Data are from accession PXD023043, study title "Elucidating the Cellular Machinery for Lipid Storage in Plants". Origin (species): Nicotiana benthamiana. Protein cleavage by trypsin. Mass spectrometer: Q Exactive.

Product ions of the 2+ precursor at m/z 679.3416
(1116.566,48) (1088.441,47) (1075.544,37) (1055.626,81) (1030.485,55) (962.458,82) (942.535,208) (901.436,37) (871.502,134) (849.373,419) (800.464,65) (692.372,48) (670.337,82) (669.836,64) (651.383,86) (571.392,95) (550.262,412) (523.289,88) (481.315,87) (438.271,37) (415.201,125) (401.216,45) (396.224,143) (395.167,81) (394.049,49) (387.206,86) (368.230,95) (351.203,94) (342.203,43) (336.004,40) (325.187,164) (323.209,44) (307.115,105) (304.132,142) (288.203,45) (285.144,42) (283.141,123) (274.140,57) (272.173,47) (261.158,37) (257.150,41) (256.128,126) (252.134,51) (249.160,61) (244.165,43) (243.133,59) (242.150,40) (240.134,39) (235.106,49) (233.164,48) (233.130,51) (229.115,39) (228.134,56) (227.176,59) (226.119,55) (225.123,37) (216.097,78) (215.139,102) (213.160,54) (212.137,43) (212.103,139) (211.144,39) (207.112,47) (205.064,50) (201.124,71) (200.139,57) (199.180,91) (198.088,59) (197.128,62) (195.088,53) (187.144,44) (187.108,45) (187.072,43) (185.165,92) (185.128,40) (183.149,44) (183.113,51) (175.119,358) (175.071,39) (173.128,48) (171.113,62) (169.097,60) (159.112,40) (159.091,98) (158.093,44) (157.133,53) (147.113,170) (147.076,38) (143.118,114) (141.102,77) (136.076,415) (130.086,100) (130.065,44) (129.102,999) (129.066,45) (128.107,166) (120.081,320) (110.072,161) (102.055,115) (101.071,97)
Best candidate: APNLLPSDPYDR [99%]
Mods: none | Monoisotopic mass: 1356.6674 Da | Error: +0.9 ppm | Bonds covered: 6 of 11 | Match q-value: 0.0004 | Neutral mass: 1356.669 Da | Order taken from the database: A1-P2, P6-D8, P9-D11
Marked peaks:
  136.076 imm. Y
  141.102 a2
  158.093 y1-NH3
  169.097 b2
  175.119 y1
  283.141 b3
  325.187 int. PNL
  368.230 a4
  396.224 b4
  438.271 int. PNLL
  550.262 y4
  670.337 precursor-H2O²⁺
  849.373 y7
  962.458 y8
  1075.544 y9